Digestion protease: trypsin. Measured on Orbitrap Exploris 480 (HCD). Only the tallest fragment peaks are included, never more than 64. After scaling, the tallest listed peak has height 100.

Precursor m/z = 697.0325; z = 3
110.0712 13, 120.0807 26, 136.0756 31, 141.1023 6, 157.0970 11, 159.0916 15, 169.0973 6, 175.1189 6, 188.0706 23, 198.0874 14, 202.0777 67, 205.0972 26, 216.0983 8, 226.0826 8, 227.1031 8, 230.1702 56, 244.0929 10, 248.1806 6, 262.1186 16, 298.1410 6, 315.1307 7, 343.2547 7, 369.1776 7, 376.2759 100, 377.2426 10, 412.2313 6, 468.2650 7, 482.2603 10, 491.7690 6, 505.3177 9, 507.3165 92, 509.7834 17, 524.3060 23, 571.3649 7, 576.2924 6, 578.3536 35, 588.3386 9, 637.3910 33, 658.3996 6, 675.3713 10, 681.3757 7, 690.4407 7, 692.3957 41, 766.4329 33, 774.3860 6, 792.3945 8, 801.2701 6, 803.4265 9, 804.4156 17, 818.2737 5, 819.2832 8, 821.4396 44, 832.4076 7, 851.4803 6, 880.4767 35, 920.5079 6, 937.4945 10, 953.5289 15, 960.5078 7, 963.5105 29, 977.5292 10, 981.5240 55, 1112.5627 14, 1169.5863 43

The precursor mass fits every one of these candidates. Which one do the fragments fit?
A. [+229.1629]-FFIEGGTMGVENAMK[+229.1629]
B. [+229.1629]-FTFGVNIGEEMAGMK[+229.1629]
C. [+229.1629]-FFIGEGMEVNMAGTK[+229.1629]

Selected: A, [+229.1629]-FFIEGGTMGVENAMK[+229.1629].

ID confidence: high, 99%
Labelled peaks: {"376.2759": "y1", "507.3165": "y2", "578.3536": "y3", "692.3957": "y4", "821.4396": "y5", "920.5079": "y6", "977.5292": "y7", "377.2426": "b1", "524.3060": "b2", "637.3910": "b3", "766.4329": "b4", "880.4767": "b6", "981.5240": "b7", "1112.5627": "b8", "1169.5863": "b9", "675.3713": "y4-NH3", "803.4265": "y5-H2O", "804.4156": "y5-NH3", "960.5078": "y7-NH3", "774.3860": "y13-H2O 2+", "963.5105": "b7-H2O", "953.5289": "a7", "157.0970": "internal GV", "198.0874": "internal GGT-H2O", "216.0983": "internal GGT", "226.0826": "internal EN-H2O", "244.0929": "internal EN", "315.1307": "internal ENA", "120.0807": "immonium F", "230.1702": "cleaved tag"}